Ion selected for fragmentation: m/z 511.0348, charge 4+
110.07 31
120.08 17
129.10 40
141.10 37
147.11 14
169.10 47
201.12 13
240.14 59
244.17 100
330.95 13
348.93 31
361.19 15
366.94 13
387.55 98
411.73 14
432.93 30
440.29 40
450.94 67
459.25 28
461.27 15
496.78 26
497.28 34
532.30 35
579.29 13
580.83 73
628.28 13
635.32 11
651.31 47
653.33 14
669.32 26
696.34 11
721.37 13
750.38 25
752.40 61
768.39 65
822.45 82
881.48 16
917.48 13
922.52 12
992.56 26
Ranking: {"C(cam)SLRARHPALQPPRRPK selected as M+1": "40%", "C(cam)SLRARHPALQ(deam)PPRRPK": "20%"}
The 1 Da shift has two readings: isotope or deamidation.
Assignments under the best match: 110.07 Imm-H | 129.10 y1-18 | 147.11 y1 | 244.17 y2 | 432.93 y11^3

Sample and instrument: The sample is from Homo sapiens. The protein sample was treated with trypsin for digestion. These are HCD spectra.